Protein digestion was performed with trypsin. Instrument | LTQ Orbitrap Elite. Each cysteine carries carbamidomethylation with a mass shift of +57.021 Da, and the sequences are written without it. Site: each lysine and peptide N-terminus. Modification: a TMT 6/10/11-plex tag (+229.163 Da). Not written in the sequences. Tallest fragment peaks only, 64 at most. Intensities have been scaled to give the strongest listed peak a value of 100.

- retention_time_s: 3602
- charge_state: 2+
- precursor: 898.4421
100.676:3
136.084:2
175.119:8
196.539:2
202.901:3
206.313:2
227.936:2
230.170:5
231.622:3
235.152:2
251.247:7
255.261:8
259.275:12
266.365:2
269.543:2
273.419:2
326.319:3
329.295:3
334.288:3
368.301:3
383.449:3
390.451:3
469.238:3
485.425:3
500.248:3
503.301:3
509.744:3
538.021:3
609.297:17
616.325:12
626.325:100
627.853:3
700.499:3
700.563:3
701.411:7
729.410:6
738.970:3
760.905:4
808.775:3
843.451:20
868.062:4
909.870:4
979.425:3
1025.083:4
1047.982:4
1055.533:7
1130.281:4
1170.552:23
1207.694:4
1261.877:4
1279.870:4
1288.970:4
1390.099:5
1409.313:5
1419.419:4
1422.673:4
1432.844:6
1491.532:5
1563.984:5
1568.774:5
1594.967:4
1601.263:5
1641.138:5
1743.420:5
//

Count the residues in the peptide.
The peptide is 14 residues long.

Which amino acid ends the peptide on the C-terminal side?
Arginine [R].

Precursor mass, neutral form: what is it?
1794.870 Da. Working: subtract the proton mass 1.00728 from the m/z, then multiply by 2.

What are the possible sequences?
GSQNLNPDDPPQER
Assignment confidence: almost certain

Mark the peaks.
{"y(1) +R": 175.119, "y(5)": 626.325, "y(12)": 1422.673, "b(4)": 616.325, "b(5) +L": 729.410, "b(6) +N": 843.451, "b(8) +PD": 1055.533, "b(9) +D": 1170.552, "y(5)-NH3": 609.297, "a(5)": 701.411, "cleaved tag": 230.170}